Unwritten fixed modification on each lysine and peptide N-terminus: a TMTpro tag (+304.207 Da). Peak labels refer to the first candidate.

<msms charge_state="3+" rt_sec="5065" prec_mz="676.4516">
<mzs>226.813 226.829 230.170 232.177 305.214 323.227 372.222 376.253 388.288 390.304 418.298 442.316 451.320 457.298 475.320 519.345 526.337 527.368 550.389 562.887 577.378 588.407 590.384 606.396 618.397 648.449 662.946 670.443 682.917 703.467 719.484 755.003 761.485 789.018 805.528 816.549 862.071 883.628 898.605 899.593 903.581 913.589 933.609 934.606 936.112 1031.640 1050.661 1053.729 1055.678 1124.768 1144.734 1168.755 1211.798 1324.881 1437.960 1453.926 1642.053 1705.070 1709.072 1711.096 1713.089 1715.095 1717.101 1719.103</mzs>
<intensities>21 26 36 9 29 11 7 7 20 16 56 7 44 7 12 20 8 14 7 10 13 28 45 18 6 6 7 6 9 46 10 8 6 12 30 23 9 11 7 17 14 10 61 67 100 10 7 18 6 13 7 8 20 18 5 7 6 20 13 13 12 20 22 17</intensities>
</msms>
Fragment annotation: y1 +K 451.320 | y2 +K 883.628 | y2++ 442.316 | y4 +GL 1053.729 | y4++ 527.368 | y5 +A 1124.768 | y5++ 562.887 | y6 +S 1211.798 | y6++ 606.396 | y7 +L 1324.881 | y7++ 662.946 | y8 +I 1437.960 | y8++ 719.484 | y9++ +A 755.003 | y10++ +T 805.528 | b1 +L 418.298 | b2 +T 519.345 | b3 +A 590.384 | b4 +I 703.467 | b5 +L 816.549 | b6 +S 903.581 | b8 +AG 1031.640 | b9 +L 1144.734 | b10++ +K 789.018 | a1 390.304 | prec-H2O+++ 670.443 | whole tag 305.214
Putative peptide: LTAILSAGLKK
How sure: 99%
Chemical formula: C75[13C]21H170N16[15N]6O23 | Calculated mass: 2026.3336 Da | Intensity explained: 44% | Cleavages seen: 10 of 10 | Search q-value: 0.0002 | Species: Bdellovibrio bacteriovorus | Observed mass: 2026.333 Da | Stretches of unproven order: none

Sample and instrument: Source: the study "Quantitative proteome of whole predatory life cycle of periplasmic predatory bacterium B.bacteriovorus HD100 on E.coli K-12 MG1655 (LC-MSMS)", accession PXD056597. Taxonomy: Bdellovibrio bacteriovorus HD100. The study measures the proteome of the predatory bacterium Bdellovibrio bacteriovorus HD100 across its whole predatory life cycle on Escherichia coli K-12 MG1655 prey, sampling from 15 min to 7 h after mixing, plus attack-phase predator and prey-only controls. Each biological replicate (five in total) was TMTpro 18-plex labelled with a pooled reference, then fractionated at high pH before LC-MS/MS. Recorded for this sample: strain: HD100 and K-12 MG1655; material: cell pellet; genotype: wild type; medium: Ca/HEPES buffer. The enzyme used for digestion was trypsin. Source instrument: Orbitrap Fusion Lumos.